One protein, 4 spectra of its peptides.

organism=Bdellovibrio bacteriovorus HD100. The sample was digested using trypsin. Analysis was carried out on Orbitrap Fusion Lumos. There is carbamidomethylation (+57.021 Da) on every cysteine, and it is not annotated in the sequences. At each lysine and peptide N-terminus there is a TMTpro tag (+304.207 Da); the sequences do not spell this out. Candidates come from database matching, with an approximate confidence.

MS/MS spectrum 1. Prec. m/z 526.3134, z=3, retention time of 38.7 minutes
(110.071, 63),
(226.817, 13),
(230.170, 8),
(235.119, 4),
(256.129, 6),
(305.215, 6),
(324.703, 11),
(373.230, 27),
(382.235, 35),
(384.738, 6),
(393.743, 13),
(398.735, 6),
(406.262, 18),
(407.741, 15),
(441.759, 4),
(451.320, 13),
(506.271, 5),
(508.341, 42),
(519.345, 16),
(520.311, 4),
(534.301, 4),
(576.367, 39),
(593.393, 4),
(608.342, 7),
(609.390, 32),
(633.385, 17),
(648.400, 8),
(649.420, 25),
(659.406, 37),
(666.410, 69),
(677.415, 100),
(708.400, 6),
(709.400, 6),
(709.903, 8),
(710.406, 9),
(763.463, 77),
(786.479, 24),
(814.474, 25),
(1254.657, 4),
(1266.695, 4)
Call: TLGTHPGTGK
Match probability: 0.99
Matched peaks: 451.32 = y1, 508.34 = y2, 609.39 = y3, 666.41 = y4, 763.46 = y5, 382.24 = y5++, 406.26 = b1, 519.35 = b2, 576.37 = b3, 677.42 = b4, 814.47 = b5, 407.74 = b5++, 648.40 = y4-H2O, 324.70 = y4-H2O++, 373.23 = y5-H2O++, 441.76 = y6-H2O++, 659.41 = b4-H2O, 398.74 = b5-H2O++, 649.42 = a4, 786.48 = a5, 520.31 = precursor-H2O+++, 235.12 = int HP, 256.13 = int PGT, 110.07 = imm(H), 305.22 = cleaved tag

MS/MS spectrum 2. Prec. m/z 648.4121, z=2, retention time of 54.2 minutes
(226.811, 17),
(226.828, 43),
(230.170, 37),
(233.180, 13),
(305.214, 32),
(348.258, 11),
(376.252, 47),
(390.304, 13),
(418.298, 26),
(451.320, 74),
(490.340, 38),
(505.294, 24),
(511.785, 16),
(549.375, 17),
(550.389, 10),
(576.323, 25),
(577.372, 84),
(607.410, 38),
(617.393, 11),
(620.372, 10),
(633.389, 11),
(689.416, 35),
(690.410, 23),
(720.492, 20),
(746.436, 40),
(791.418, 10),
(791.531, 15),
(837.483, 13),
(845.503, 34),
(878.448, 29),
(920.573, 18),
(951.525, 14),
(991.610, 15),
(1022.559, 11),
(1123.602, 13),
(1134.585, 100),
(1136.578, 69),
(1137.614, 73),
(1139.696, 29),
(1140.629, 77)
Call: AEALGVK
Match probability: 0.99
Matched peaks: 451.32 = y1, 550.39 = y2, 607.41 = y3, 720.49 = y4, 791.53 = y5, 920.57 = y6, 376.25 = b1, 505.29 = b2, 689.42 = b4, 746.44 = b5, 845.50 = b6, 348.26 = a1, 305.21 = cleaved tag

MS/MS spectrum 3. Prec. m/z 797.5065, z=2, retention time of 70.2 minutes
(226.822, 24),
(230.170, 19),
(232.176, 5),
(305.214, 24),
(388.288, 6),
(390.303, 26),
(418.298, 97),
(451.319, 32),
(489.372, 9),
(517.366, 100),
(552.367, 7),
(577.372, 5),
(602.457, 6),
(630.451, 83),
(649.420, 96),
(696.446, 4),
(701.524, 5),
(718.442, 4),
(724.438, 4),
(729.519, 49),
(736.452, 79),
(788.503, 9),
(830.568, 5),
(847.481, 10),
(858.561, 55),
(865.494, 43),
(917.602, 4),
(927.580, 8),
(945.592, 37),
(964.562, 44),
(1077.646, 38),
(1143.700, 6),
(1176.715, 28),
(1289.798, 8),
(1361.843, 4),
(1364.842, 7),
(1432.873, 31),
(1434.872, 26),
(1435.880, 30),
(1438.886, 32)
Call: LVIVESPTK
Match probability: 0.99
Matched peaks: 451.32 = y1, 552.37 = y2, 649.42 = y3, 736.45 = y4, 865.49 = y5, 964.56 = y6, 1077.65 = y7, 1176.72 = y8, 418.30 = b1, 517.37 = b2, 630.45 = b3, 729.52 = b4, 858.56 = b5, 945.59 = b6, 1143.70 = b8, 718.44 = y4-H2O, 847.48 = y5-H2O, 927.58 = b6-H2O, 390.30 = a1, 489.37 = a2, 602.46 = a3, 701.52 = a4, 830.57 = a5, 917.60 = a6, 788.50 = precursor-H2O++, 305.21 = cleaved tag

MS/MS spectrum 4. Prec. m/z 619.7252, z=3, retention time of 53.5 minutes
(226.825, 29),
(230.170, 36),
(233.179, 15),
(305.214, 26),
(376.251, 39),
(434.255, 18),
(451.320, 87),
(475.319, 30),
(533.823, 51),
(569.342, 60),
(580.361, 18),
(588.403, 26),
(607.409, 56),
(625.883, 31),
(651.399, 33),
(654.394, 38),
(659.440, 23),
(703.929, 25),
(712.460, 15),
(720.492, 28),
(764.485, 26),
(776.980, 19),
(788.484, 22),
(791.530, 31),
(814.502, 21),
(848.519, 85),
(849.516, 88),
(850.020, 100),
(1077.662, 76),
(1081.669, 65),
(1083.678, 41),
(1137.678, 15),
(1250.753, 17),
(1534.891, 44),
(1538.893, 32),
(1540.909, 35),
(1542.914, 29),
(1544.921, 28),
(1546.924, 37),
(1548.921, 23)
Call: EKAEALGVK
Match probability: 0.99
Matched peaks: 451.32 = y1, 607.41 = y3, 720.49 = y4, 791.53 = y5, 712.46 = y8++, 434.26 = b1, 533.82 = b4++, 1137.68 = b5, 569.34 = b5++, 1250.75 = b6, 625.88 = b6++, 654.39 = b7++, 703.93 = b8++, 305.21 = cleaved tag

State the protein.
DNA topoisomerase 1 (topA, Q6MP96).

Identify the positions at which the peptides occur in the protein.
LVIVESPTK (13-21), TLGTHPGTGK (732-741), EKAEALGVK (892-900), AEALGVK (894-900).

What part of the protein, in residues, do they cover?
Covered: 28 of 909 residues = 3%.